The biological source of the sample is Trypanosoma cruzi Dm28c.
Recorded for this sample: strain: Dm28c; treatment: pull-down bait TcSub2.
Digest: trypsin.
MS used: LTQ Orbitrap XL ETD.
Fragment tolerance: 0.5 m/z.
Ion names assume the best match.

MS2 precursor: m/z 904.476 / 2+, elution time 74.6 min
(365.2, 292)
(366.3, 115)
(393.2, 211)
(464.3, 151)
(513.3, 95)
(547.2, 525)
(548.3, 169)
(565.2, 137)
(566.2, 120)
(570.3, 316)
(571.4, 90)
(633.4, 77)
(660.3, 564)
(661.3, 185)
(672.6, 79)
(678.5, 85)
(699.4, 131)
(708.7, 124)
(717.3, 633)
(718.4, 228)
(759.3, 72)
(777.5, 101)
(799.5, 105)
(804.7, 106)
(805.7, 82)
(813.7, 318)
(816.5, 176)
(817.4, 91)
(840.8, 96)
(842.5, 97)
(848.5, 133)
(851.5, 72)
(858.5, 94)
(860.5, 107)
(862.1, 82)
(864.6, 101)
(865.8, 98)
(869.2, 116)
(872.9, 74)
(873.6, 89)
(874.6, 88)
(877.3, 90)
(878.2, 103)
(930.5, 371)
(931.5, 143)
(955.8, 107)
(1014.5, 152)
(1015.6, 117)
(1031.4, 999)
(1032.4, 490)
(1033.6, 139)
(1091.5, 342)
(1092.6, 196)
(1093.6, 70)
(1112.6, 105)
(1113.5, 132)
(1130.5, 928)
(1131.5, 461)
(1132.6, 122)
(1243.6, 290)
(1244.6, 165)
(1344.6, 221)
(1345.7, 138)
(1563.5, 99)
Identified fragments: [(513.3, "y4"), (570.3, "y5 +G"), (717.3, "y6 +F"), (816.5, "y7 +V"), (930.5, "y8 +N"), (1031.4, "y9 +T"), (1130.5, "y10 +V"), (1243.6, "y11 +I"), (1344.6, "y12 +T"), (672.6, "y12++"), (813.7, "y15++ +PLA"), (393.2, "b4"), (464.3, "b5 +A"), (565.2, "b6 +T"), (678.5, "b7 +I"), (777.5, "b8 +V"), (1091.5, "b11 +TNV"), (1113.5, "y10-NH3"), (547.2, "b6-H2O"), (660.3, "b7-H2O"), (759.3, "b8-H2O"), (860.5, "b9-H2O"), (365.2, "a4"), (571.4, "y5 13C"), (718.4, "y6 13C"), (817.4, "y7 13C"), (931.5, "y8 13C"), (1032.4, "y9 13C"), (1092.6, "b11 13C"), (1131.5, "y10 13C"), (1244.6, "y11 13C"), (1345.7, "y12 13C")]
Putative IDs:
  [Gln->pyro-Glu]-QAPLATIVTNVFGNHSR, probability 0.99
Mods: cyclisation to pyroglutamate on the N-terminus; Calculated monoisotopic mass: 1806.9377 Da; Explained intensity: 73%; Cleavages seen: 11 of 16; Neutral mass: 1806.937 Da; Residues whose order the peaks leave open: Q1-A2, P3-L4, N14-R17